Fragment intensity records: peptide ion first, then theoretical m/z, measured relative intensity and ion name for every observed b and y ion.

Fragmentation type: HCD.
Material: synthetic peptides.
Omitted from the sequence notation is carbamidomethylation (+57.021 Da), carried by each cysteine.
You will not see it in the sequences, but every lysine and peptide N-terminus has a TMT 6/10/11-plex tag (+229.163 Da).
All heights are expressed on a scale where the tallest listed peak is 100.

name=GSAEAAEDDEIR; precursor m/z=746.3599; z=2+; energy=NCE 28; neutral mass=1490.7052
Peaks
175.119, 41 y1; 287.192, 12 b1; 288.203, 100 y2;
374.224, 11 b2; 417.246, 70 y3; 445.261, 13 b3;
532.273, 74 y4; 574.303, 32 b4; 645.341, 21 b5;
647.299, 17 y5; 716.378, 30 b6; 776.342, 5 y6;
845.420, 20 b7; 847.379, 8 y7; 918.416, 15 y8;
960.447, 48 b8; 1047.459, 6 y9; 1075.474, 37 b9;
1118.496, 5 y10; 1204.517, 41 b10; 1205.528, 35 y11;
1317.601, 8 b11
END

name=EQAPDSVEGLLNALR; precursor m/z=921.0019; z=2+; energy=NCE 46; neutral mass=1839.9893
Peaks
175.119, 62 y1; 288.203, 8 y2; 359.213, 100 b1;
473.283, 8 y4; 487.271, 93 b2; 558.308, 52 b3;
586.367, 5 y5; 655.361, 2 b4; 699.451, 3 y6;
756.473, 27 y7; 770.388, 30 b5; 857.420, 25 b6;
885.515, 5 y8; 956.489, 8 b7; 984.584, 3 y9;
1071.616, 25 y10; 1085.531, 6 b8; 1142.553, 13 b9;
1186.643, 3 y11; 1255.637, 2 b10; 1283.695, 6 y12;
1354.733, 3 y13; 1482.791, 1 y14
END

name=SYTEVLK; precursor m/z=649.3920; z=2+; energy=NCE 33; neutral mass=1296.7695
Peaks
317.202, 75 b1; 376.276, 100 y1; 480.266, 34 b2;
489.360, 53 y2; 581.313, 18 b3; 588.428, 29 y3;
710.356, 36 b4; 717.471, 13 y4; 809.424, 26 b5;
818.518, 16 y5; 922.508, 16 b6; 981.582, 12 y6
END

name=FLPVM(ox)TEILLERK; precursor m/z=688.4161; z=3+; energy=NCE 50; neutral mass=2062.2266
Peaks
266.692, 7 y2++; 376.276, 32 y1; 377.239, 100 b1;
387.755, 1 y4++; 444.297, 2 y5++; 490.323, 77 b2;
500.839, 5 y6++; 532.377, 6 y2; 565.361, 16 y7++;
587.375, 6 b3; 661.419, 3 y3; 686.444, 21 b4;
774.503, 5 y4; 887.588, 5 y5; 1000.672, 5 y6;
1129.714, 4 y7; 1230.762, 4 y8
END

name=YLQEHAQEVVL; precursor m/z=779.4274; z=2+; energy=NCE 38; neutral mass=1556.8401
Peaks
231.170, 3 y2; 393.234, 9 b1; 450.742, 100 b5++;
486.261, 56 b6++; 506.318, 10 b2; 550.290, 74 b7++;
614.812, 77 b8++; 634.376, 19 b3; 664.346, 10 b9++;
763.419, 54 b4; 900.478, 14 b5; 971.515, 7 b6;
1228.616, 1 b8
END

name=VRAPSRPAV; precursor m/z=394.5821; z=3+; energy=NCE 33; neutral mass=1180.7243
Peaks
118.086, 22 y1; 189.123, 4 y2; 243.174, 100 b2++;
278.692, 22 b3++; 286.176, 22 y3; 313.685, 33 y6++;
327.218, 2 b4++; 329.239, 36 b1; 370.734, 22 b5++;
427.254, 11 y8++; 442.277, 9 y4; 448.785, 11 b6++;
529.309, 42 y5; 626.362, 76 y6; 697.399, 22 y7
END

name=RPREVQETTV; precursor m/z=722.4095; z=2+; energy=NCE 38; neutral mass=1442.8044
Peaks
219.134, 50 y2; 320.182, 15 y3; 386.271, 100 b1;
434.272, 13 b5++; 498.301, 37 b6++; 562.822, 92 b7++;
613.346, 33 b8++; 663.870, 56 b9++; 1058.548, 99 y9
END

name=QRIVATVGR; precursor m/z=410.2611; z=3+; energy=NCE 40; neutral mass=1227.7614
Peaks
175.119, 100 y1; 232.140, 23 y2; 257.669, 58 b2++;
331.209, 27 y3; 358.229, 51 b1; 363.745, 17 b4++;
399.263, 25 b5++; 432.257, 48 y4; 449.787, 20 b6++;
499.321, 7 b7++; 503.294, 86 y5; 514.330, 7 b2;
602.362, 57 y6; 627.414, 1 b3; 715.446, 35 y7;
797.519, 6 b5; 871.547, 4 y8; 898.567, 5 b6
END

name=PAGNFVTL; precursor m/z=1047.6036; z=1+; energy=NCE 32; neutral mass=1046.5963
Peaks
233.150, 1 y2; 327.223, 3 b1; 398.260, 37 b2;
455.282, 25 b3; 569.324, 72 b4; 716.393, 100 b5;
815.461, 80 b6; 916.509, 34 b7
END

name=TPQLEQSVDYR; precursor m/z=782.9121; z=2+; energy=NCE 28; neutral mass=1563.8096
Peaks
175.119, 7 y1; 331.218, 40 b1; 338.182, 100 y2;
453.209, 1 y3; 556.329, 3 b3; 617.807, 3 y10++;
669.413, 2 b4; 767.368, 2 y6; 798.456, 3 b5;
926.514, 1 b6; 1227.642, 8 b9; 1234.606, 6 y10
END

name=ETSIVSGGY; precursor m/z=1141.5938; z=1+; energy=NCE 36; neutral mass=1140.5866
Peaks
182.081, 2 y1; 239.103, 2 y2; 359.213, 29 b1;
460.260, 28 b2; 547.292, 100 b3; 660.377, 52 b4;
759.445, 22 b5; 846.477, 7 b6; 903.498, 3 b7;
960.520, 2 b8
END

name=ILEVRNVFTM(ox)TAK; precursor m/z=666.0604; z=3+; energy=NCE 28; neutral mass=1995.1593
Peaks
343.254, 38 b1; 376.276, 19 y1; 398.725, 7 y5++;
420.779, 19 b5++; 447.313, 23 y2; 456.338, 10 b2;
472.260, 5 y6++; 477.800, 8 b6++; 527.335, 6 b7++;
548.361, 21 y3; 585.381, 83 b3; 600.869, 14 b8++;
651.393, 47 b9++; 656.866, 6 y9++; 695.396, 7 y4;
706.400, 100 y10++; 724.910, 5 b10++; 770.921, 6 y11++;
775.434, 3 b11++; 810.953, 5 b12++; 827.463, 27 y12++;
943.512, 4 y6
END

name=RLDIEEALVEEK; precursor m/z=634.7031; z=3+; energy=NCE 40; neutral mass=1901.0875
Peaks
193.639, 4 b1++; 307.695, 69 b3++; 364.237, 4 b4++;
376.276, 59 y1; 386.271, 5 b1; 428.758, 34 b5++;
493.279, 98 b6++; 499.355, 1 b2; 505.318, 50 y2;
528.798, 86 b7++; 585.340, 24 b8++; 614.382, 18 b3;
634.361, 100 y3; 634.874, 10 b9++; 699.396, 3 b10++;
727.466, 4 b4; 733.429, 54 y4; 763.917, 1 b11++;
846.513, 14 y5; 856.509, 14 b5; 917.551, 7 y6;
985.552, 39 b6; 1046.593, 3 y7; 1056.589, 40 b7;
1169.673, 15 b8; 1268.741, 2 b9; 1288.720, 2 y9;
1397.784, 1 b10
END

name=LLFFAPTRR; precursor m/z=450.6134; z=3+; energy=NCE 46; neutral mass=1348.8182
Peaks
175.119, 60 y1; 265.164, 8 y4++; 300.682, 3 y5++;
331.220, 3 y2; 343.254, 100 b1; 374.217, 4 y6++;
432.268, 2 y3; 447.751, 2 y7++; 456.338, 100 b2;
504.293, 1 y8++; 529.320, 7 y4; 600.358, 3 y5;
603.407, 37 b3; 747.426, 1 y6; 750.475, 3 b4
END